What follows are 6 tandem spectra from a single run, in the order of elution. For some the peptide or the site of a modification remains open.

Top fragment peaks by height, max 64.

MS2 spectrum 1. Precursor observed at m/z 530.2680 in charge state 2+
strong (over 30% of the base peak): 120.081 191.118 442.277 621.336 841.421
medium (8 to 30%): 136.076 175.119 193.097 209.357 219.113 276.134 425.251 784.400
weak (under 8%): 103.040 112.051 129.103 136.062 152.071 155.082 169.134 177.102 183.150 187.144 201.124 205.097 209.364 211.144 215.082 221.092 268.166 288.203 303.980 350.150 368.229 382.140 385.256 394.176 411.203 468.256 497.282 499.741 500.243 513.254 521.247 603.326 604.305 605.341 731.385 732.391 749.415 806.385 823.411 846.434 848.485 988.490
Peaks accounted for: no assignments
Interpretation: unidentified

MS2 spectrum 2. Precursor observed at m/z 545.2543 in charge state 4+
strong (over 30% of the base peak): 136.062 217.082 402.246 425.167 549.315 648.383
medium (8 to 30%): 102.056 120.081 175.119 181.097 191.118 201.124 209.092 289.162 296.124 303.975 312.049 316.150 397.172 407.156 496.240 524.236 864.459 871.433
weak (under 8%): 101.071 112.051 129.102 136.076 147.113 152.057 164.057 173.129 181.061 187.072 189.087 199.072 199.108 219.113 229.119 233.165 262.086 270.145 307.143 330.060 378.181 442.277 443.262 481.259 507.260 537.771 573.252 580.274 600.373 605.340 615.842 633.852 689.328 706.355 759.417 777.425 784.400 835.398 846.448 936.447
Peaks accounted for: immonium E 102.056; immonium F 120.081; y1-H2O 129.102; y1 147.113; a2 173.129; b2 201.124; y5 507.260; b6 573.252; y11++ 580.274; y13++ 689.328
Interpretation: VTGEADVEFATHEDAVAAMSK
How sure: 0.30
Close rivals: VTGEADVEFATHEDAVAAM[Oxidation]AK [0.30]

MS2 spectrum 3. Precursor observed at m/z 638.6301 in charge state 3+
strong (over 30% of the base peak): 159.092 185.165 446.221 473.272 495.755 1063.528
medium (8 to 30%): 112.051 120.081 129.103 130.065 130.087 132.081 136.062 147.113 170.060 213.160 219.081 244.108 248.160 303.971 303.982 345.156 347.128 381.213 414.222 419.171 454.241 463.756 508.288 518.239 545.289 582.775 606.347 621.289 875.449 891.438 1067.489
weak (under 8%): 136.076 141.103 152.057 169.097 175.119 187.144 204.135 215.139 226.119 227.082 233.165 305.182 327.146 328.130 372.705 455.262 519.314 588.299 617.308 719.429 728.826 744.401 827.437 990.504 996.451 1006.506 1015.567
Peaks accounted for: y1-H2O 129.103; y1-NH3 130.087; y1 147.113; immonium W 159.092; b2 244.108; y2 248.160; b3-H2O 327.146; b3 345.156; y6++ 372.705; y7-CH4SO++ 414.222; internal M[Oxidation]RD 419.171; y7++ 446.221; y4-H2O 455.262; y8-CH4SO++ 463.756; y4 473.272; y8++ 495.755; internal VM[Oxidation]RD 518.239; y9++ 545.289; y5 588.299; y12++ 728.826; y6 744.401; y7-CH4SO 827.437; y7 891.438; y8 990.504
Interpretation: WGTLTDC[Trioxidation]VVM[Oxidation]RDPQTK
How sure: 0.85
Calculated monoisotopic mass: 1912.8659 Da; Mass error: +1.3 ppm; Share of listed intensity explained: 43%; Stretches of unproven order: W1-G2, T5-C7, P13-Q14

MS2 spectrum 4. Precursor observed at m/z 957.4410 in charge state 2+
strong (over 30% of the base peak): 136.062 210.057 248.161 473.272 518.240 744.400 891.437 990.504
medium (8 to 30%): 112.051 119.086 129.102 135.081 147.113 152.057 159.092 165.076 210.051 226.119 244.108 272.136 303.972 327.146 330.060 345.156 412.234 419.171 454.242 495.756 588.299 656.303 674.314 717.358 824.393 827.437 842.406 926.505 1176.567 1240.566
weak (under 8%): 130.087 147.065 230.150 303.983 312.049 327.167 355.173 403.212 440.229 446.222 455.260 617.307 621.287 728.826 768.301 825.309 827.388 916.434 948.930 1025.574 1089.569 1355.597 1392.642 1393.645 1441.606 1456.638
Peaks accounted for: y1-H2O 129.102; y1-NH3 130.087; y1 147.113; immonium W 159.092; internal PQ 226.119; y2-H2O 230.150; b2 244.108; y2 248.161; internal RD 272.136; b3-H2O 327.146; internal PQT 327.167; b3 345.156; internal VM[Oxidation]R 403.212; internal M[Oxidation]RD 419.171; b4-H2O 440.229; y4-H2O 455.260; y4 473.272; y8++ 495.756; internal VM[Oxidation]RD 518.240; y5 588.299; b6-H2O 656.303; b6 674.314; y12++ 728.826; y6 744.400; b7 825.309; y7-CH4SO 827.437; y7 891.437; y8-CH4SO 926.505; prec-NH3++ 948.930; y8 990.504; y9-CH4SO 1025.574; y9 1089.569; y10-CH4SO 1176.567; y10 1240.566; y11 1355.597; y12-CH4SO 1392.642; y12-CH4SO iso1 1393.645; b12 1441.606; y12 1456.638
Interpretation: WGTLTDC[Trioxidation]VVM[Oxidation]RDPQTK
How sure: 0.90
Calculated monoisotopic mass: 1912.8659 Da; Mass error: +0.8 ppm; Share of listed intensity explained: 68%; Stretches of unproven order: W1-G2, P13-Q14

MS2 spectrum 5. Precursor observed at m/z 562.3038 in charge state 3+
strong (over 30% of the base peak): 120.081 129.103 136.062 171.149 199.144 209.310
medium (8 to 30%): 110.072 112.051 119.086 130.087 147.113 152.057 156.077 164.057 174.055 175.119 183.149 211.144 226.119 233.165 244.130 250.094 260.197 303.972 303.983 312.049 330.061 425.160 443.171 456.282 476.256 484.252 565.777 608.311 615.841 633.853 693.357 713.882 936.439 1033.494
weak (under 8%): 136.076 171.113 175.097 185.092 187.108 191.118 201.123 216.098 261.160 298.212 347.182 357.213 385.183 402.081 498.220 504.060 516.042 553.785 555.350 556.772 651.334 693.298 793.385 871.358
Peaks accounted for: y1-H2O 129.103; y1-NH3 130.087; y1 147.113; a2 171.149; b2 199.144; internal VSG-H2O 226.119; internal VSG 244.130; y2 260.197; b3 298.212; y3-H2O 357.213; b6 555.350; y10-H2O++ 556.772; y10++ 565.777; y8 936.439; y9 1033.494
Interpretation: VVVSGLPPSGSW[Oxidation]QDLK
How sure: 0.35

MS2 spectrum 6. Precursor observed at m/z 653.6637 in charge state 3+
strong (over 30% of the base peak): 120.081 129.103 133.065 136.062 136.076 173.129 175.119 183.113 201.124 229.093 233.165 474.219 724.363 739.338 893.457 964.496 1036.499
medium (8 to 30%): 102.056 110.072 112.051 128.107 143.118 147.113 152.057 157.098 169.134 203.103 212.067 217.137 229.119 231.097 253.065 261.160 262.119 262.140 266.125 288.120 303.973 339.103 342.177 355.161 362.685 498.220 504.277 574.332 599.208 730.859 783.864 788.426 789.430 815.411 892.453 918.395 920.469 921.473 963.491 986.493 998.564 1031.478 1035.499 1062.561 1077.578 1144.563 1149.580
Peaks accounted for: no assignments
Interpretation: no reliable match

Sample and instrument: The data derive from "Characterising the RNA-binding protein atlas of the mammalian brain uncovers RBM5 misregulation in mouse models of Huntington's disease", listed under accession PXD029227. Sample species: Mus musculus. Recorded for this sample: material: brain hemisphere dissociated cells; genotype: wild type (R6/2 littermate); treatment: UV cross-linked (254 nm); extract: oligo(dT) pull-down of RNA-bound peptides; method: Q Exactive HF, C18 nanoLC, DDA. Enzyme: trypsin. Fragmentation = HCD.